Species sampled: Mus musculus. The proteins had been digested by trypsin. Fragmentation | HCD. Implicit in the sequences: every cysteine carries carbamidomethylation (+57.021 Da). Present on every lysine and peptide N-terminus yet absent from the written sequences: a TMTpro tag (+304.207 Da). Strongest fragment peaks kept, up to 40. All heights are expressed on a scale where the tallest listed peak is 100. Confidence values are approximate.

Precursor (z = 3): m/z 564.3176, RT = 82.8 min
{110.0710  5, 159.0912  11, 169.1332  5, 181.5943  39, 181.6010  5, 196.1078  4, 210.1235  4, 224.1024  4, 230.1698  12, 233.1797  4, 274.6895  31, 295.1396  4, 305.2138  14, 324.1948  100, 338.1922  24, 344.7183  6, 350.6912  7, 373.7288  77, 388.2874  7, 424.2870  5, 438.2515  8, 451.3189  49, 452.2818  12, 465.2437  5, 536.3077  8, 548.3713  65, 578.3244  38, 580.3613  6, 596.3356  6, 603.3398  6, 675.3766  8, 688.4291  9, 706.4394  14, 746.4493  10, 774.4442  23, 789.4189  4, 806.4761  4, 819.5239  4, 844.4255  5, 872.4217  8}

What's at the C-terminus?
Lysine, i.e. K.

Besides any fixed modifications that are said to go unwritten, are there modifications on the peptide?
Modified: yes (phosphorylation on S3).

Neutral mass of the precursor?
Result 1689.931 Da; calc: (m/z − 1.00728) × 3.

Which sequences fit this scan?
* FGS[Phospho]PVLGTPK [secure, 99%]

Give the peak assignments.
mz,ion
274.69,y2²⁺
305.21,whole tag
344.72,y4-H2O²⁺
424.29,a1
451.32,y1
452.28,b1
548.37,y2
578.32,b3-H3PO4
675.38,b4-H3PO4
688.43,y4-H2O
706.44,y4
774.44,b5-H3PO4
819.52,y5
844.43,a5
872.42,b5

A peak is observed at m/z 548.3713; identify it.
Ion: y2. m/z: 548.3713. Corresponds to the last 2 residues (PK), charge 1+.

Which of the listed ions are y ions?
y1, y2, y4 and y5.

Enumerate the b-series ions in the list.
b1 and b5.